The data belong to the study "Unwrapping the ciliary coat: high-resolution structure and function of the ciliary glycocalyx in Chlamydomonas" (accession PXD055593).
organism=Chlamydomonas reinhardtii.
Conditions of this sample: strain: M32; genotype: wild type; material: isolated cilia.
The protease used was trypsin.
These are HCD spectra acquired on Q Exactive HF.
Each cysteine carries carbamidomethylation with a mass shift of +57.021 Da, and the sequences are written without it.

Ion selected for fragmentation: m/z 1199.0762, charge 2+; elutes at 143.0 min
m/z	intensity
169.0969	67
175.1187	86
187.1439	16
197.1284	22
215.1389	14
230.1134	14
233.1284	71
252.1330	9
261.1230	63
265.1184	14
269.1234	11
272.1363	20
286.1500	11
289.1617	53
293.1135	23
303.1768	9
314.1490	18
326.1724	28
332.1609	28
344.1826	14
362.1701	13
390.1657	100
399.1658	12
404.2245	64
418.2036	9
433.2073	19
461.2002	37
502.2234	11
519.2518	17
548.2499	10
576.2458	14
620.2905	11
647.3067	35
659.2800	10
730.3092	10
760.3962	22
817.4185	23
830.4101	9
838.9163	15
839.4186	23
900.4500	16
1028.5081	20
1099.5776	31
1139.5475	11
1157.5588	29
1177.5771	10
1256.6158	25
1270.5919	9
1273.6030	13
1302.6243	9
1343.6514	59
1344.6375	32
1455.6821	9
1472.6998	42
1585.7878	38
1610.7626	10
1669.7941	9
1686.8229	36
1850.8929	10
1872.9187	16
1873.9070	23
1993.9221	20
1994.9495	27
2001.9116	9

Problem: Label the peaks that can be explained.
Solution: 169.0969: b2, 175.1187: y1, 230.1134: int(GAT), 272.1363: y2-NH3, 289.1617: y2, 314.1490: b3-H2O, 326.1724: int(TLE-H2O), 332.1609: b3, 344.1826: int(TLE), 390.1657: int(PYE), 418.2036: y3, 433.2073: a4, 461.2002: b4, 502.2234: y4-NH3, 519.2518: y4, 576.2458: int(PYEW), 647.3067: y6, 760.3962: y7, 817.4185: y8, 900.4500: y9-CH4SO, 1028.5081: y10-CH4SO, 1157.5588: y11-CH4SO, 1256.6158: y12-CH4SO, 1343.6514: y13-CH4SO, 1472.6998: y14-CH4SO, 1585.7878: y15-CH4SO, 1686.8229: y16-CH4SO, 1872.9187: y17-CH4SO, 1873.9070: y17-CH4SO+i

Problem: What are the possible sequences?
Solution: APYEWTLESVEQM[+15.9949]GLGATENR
ID confidence: 90%

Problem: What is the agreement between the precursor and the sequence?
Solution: The theoretical m/z is 1199.0550, which gives an error of +17.7 ppm.

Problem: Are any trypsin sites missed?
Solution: No.